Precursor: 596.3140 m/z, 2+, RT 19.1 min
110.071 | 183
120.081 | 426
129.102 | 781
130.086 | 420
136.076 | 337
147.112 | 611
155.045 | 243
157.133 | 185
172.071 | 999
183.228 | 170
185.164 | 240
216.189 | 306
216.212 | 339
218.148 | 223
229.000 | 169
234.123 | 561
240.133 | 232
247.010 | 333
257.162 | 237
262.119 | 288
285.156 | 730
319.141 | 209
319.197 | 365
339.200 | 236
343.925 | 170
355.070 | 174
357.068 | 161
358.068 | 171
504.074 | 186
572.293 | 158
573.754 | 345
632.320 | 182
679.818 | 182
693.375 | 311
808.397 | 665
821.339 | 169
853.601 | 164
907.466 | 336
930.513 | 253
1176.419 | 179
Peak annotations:
- y1 +K, 147.112
- y2 +A, 218.148
- y3 +T, 319.197
- y7, 693.375
- y8 +D, 808.397
- y9 +V, 907.466
- b2 +GN, 172.071
- b3 +L, 285.156
- y1-H2O, 129.102
- y1-NH3, 130.086
- b2-NH3, 155.045
- a3, 257.162
Shortlist:
1) GNLVDSSSLTAK, almost certain, 99%
Chemical formula: C49H86N14O20; Mass error: -0.7 ppm; Share of listed intensity explained: 47%; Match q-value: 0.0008; Neutral mass: 1190.613 Da; Order not shown by the fragments: G1-N2, S6-L9

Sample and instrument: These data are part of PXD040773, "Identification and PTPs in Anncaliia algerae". The sample material stems from Anncaliia algerae. Sample conditions: material: purified polar tubes from germinated spores; extract: total extract: 2.5% SDS with 100 mM DTT. Protein cleavage by trypsin. Setup: Q Exactive HF, HCD.